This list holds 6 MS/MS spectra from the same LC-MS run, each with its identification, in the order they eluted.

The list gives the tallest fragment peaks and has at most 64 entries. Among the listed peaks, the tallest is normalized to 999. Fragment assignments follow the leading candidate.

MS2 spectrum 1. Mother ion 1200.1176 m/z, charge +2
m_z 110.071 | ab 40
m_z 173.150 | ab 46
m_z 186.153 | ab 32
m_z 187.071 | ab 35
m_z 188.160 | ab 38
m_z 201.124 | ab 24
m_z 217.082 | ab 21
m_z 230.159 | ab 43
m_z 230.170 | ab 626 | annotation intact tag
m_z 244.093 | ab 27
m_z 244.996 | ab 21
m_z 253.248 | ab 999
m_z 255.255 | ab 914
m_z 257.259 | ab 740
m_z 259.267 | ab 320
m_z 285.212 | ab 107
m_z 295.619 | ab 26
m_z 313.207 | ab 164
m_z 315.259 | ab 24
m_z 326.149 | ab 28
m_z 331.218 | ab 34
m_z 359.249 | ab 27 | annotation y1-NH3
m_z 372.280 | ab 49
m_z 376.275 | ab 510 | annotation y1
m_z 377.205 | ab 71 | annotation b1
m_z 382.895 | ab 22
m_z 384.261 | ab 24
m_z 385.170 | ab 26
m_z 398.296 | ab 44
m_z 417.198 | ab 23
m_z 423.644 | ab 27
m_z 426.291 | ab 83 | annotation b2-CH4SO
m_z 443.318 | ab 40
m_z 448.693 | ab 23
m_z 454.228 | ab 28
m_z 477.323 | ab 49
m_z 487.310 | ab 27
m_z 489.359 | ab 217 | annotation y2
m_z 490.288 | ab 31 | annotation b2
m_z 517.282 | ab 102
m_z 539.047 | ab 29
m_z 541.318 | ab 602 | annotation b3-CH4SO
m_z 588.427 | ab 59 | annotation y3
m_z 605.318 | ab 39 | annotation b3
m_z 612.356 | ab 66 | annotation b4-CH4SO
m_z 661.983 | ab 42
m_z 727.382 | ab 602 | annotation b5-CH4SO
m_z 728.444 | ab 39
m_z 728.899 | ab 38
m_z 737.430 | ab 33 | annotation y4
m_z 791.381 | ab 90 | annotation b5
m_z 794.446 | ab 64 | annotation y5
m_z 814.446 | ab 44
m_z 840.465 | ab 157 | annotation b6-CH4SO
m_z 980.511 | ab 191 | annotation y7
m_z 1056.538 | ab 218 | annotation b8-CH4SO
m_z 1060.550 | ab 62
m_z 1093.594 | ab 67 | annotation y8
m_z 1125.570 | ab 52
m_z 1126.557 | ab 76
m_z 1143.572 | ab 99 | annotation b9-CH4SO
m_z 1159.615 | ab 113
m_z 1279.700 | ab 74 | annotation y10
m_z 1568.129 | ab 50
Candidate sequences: {"[+229.1629]-M[+15.9949]LDADITDSVIGEGC[+45.9877]VIK[+229.1629]": "90%"}
Precursor neutral mass: 2398.221 Da

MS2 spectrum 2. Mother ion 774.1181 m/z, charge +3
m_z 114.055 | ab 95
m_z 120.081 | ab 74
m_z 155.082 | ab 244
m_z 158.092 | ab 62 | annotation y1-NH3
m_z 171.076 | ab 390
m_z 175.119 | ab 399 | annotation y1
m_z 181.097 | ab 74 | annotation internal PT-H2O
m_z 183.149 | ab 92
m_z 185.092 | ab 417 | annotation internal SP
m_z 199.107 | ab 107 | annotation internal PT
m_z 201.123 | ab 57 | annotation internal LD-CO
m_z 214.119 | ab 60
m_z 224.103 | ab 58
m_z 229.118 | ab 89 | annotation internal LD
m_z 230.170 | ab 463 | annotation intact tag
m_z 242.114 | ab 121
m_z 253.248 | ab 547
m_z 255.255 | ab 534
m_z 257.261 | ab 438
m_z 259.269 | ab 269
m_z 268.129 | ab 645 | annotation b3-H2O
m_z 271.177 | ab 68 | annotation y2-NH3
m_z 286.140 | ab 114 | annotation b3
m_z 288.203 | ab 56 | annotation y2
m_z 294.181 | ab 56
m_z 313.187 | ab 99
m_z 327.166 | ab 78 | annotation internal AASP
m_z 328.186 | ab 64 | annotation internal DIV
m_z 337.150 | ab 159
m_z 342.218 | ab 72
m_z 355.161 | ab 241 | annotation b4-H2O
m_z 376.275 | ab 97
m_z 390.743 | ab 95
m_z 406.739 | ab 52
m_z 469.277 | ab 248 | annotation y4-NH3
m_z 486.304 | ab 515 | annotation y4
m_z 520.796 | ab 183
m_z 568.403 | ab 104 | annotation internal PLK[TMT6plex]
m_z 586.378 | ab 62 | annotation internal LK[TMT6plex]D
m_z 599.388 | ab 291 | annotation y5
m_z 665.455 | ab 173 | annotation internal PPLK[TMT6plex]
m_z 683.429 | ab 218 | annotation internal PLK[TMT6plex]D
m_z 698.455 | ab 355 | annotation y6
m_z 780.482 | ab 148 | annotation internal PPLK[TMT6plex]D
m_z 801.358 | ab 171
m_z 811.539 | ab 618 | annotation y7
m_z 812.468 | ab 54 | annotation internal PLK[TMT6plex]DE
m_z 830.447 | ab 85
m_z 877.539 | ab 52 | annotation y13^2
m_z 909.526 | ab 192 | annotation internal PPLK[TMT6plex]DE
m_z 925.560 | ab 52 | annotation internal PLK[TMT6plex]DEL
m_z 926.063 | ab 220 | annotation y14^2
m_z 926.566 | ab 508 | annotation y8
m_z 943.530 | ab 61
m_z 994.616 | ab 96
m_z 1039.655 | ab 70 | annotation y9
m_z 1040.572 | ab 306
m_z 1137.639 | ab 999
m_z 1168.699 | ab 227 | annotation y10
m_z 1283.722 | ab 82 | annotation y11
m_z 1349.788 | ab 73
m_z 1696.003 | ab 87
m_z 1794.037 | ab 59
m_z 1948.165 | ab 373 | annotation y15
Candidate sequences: {"[Acetyl]-TAASPPLK[TMT6plex]DELDIVIPTIR": "99%"}
Modified residues: acetylation on the N-terminus and a TMT 6/10/11-plex tag on K8; Precursor neutral mass: 2319.332 Da

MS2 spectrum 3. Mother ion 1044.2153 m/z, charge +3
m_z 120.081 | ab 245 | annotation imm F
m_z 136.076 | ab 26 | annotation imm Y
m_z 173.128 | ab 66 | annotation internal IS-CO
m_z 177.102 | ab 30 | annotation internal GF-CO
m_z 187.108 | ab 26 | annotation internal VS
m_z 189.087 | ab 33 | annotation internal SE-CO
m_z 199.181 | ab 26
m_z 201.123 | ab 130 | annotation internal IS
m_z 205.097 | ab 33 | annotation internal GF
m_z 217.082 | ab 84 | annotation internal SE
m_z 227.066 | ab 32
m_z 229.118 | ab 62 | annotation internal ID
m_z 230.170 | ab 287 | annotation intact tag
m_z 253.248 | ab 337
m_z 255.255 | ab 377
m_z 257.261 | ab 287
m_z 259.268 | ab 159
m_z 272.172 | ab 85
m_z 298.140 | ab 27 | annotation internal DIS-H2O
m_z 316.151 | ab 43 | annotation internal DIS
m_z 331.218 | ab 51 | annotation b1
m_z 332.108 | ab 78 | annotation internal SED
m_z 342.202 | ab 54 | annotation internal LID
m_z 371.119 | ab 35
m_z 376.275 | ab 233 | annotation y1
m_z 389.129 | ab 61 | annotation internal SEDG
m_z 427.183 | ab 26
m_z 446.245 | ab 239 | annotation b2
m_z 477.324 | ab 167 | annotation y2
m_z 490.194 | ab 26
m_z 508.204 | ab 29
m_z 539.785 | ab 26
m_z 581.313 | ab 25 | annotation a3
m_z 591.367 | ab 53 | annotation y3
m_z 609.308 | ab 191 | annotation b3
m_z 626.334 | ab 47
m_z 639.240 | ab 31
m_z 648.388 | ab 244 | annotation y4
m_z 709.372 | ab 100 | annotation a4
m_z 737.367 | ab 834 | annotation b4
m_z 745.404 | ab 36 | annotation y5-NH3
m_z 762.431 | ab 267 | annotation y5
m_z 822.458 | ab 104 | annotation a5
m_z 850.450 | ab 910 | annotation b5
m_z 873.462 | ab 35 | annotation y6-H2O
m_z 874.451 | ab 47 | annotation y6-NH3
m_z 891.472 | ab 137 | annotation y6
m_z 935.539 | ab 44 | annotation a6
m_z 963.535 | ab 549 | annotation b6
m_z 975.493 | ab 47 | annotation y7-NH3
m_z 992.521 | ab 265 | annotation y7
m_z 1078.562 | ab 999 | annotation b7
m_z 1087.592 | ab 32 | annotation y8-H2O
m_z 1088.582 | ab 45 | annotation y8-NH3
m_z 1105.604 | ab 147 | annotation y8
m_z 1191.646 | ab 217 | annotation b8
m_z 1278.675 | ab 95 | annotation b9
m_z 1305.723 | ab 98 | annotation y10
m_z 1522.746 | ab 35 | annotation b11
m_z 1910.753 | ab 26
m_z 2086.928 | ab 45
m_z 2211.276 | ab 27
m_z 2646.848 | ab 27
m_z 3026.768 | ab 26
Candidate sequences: {"[TMT6plex]-TDYQLIDISEDGFVSLLTENGNTK[TMT6plex]": "99%"}
Modified residues: a TMT 6/10/11-plex tag on the N-terminus and a TMT 6/10/11-plex tag on K24; Precursor neutral mass: 3129.624 Da

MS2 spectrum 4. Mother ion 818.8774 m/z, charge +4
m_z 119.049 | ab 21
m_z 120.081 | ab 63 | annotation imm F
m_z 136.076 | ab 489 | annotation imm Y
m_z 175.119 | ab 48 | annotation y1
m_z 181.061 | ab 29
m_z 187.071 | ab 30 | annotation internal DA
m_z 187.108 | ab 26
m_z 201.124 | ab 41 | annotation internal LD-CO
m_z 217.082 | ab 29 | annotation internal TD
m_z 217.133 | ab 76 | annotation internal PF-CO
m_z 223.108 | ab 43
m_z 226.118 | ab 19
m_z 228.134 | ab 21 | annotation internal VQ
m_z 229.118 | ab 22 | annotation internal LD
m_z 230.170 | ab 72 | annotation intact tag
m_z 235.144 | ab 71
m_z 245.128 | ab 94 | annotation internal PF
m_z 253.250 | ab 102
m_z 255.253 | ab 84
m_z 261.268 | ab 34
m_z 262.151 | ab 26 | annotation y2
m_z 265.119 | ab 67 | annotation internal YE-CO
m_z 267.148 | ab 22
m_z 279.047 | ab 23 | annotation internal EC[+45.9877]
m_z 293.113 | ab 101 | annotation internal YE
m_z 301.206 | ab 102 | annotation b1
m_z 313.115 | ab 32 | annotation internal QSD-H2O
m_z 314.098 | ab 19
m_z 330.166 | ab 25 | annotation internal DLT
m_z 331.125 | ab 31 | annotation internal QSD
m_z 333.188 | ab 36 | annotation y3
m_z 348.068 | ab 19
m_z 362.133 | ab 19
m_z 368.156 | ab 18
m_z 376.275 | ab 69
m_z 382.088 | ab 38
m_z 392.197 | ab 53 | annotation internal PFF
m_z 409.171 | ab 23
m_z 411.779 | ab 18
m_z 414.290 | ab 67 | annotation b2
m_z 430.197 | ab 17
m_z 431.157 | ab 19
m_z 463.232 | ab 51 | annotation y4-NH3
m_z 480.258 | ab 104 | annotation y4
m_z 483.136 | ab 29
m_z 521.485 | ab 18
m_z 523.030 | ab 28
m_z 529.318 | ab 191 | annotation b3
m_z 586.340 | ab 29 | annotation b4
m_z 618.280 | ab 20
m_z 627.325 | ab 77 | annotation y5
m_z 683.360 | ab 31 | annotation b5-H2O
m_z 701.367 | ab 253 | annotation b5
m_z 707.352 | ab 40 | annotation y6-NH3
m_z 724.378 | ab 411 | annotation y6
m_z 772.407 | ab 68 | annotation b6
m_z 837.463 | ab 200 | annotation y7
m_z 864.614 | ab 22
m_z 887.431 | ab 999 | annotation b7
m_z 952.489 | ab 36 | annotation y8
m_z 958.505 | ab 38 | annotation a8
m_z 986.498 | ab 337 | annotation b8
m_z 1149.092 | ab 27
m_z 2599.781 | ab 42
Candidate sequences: {"[+229.1629]-ALDGDADVYEC[+45.9877]SYVQSDLTDLPFFASR": "90%"}
Precursor neutral mass: 3271.480 Da

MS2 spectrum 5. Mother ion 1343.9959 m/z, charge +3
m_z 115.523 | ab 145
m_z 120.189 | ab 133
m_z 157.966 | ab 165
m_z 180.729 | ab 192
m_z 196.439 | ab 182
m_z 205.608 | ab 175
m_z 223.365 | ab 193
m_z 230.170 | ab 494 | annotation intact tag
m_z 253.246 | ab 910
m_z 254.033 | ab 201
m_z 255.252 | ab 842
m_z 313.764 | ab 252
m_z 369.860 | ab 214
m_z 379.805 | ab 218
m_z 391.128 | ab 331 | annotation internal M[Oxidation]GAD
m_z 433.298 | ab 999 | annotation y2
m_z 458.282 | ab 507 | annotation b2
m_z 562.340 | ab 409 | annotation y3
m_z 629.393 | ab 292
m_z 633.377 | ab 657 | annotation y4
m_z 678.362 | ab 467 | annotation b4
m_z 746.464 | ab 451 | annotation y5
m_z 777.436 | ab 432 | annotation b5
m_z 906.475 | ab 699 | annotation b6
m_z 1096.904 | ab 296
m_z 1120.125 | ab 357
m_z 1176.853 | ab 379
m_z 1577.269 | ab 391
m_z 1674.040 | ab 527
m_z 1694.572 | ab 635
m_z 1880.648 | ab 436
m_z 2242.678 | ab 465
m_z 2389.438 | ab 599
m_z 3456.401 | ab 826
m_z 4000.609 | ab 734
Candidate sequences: {"[TMT6plex]-LDYGVELQDTVM[Oxidation]M[Oxidation]GADYYQTESEIASLLAEGK[TMT6plex]": "90%"}
Modified residues: a TMT 6/10/11-plex tag on the N-terminus, oxidation on M12, oxidation on M13 and a TMT 6/10/11-plex tag on K32; Precursor neutral mass: 4028.966 Da

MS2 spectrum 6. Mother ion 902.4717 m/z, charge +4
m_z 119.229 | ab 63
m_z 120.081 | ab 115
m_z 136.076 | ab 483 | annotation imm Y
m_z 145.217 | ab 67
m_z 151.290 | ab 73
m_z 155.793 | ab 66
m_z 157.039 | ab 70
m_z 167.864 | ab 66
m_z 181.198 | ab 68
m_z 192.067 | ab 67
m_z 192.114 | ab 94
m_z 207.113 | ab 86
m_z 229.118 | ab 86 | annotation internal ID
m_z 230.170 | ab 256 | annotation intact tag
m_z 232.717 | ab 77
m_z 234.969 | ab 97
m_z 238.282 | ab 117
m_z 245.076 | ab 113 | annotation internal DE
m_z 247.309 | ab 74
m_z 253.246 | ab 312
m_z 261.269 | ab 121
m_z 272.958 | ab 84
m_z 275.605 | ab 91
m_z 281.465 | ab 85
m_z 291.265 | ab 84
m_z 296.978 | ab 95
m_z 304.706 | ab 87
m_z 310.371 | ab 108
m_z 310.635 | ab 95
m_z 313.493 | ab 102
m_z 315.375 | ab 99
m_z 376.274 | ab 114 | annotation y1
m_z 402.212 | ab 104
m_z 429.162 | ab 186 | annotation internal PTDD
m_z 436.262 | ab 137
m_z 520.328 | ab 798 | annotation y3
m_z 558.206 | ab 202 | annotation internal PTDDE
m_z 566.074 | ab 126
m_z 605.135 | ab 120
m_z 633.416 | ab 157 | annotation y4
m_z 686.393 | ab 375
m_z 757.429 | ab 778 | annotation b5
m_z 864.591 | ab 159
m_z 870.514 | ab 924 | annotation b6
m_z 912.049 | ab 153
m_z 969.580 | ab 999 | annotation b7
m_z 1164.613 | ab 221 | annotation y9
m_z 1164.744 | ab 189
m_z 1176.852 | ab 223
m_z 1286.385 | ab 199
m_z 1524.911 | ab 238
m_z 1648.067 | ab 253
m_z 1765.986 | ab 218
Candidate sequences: {"[TMT6plex]-ALIDDLVYAILPTDDELDEVSQDSNLGSK[TMT6plex]": "90%"}
Modified residues: a TMT 6/10/11-plex tag on the N-terminus and a TMT 6/10/11-plex tag on K29; Precursor neutral mass: 3605.858 Da

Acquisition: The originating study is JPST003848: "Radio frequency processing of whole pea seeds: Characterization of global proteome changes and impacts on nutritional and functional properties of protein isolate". Taxon: Lathyrus oleraceus subsp. oleraceus. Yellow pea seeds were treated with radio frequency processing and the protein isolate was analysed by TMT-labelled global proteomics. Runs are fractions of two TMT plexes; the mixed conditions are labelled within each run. Conditions of this sample: material: seed protein isolate. The sample was digested using trypsin. Measured on Q Exactive.